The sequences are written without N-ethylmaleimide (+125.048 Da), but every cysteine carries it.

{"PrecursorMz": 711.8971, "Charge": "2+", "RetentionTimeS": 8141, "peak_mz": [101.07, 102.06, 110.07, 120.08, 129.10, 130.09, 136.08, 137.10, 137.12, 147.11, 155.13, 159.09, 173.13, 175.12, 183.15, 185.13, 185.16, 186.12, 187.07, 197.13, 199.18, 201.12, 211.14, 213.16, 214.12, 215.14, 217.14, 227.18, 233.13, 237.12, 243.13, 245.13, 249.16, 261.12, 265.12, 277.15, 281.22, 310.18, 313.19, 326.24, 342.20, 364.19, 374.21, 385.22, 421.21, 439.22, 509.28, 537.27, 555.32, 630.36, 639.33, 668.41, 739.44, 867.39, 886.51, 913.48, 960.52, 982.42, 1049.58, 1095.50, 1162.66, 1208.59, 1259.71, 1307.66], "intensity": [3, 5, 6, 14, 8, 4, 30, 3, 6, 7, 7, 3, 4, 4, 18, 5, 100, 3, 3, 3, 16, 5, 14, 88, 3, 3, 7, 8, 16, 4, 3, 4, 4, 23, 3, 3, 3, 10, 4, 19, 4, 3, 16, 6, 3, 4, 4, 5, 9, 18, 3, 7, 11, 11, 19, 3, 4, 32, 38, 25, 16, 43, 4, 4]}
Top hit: YPIYFALGLTEK[+8.0142], high
Modifications: a heavy SILAC label on K12; Chemical formula: C64[13C]6H103N11[15N]2O18; Calculated mass: 1421.7686 Da; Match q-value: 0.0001; Observed mass: 1421.780 Da; Stretches of unproven order: G8-L9, T10-E11
Labelled peaks:
- 102.06: immonium E
- 120.08: immonium F
- 136.08: immonium Y
- 137.12: y1-H2O+
- 155.13: y1+
- 233.13: a2+
- 261.12: b2+
- 374.21: b3+
- 385.22: y3+
- 509.28: a4+
- 537.27: b4+
- 555.32: y5+
- 630.36: y11++
- 668.41: y6+
- 739.44: y7+
- 886.51: y8+
- 1049.58: y9+
- 1162.66: y10+
- 1259.71: y11+

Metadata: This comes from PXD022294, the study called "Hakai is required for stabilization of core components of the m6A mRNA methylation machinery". Sample organism: Drosophila melanogaster. Recorded for this sample: strain: S2R+; material: cells; silac mix: Hakai knockdown (heavy) vs lacZ control knockdown (light), forward. The proteins underwent trypsin digestion. The peptide ions were fragmented by HCD; the mass spectrometer was Q Exactive Plus.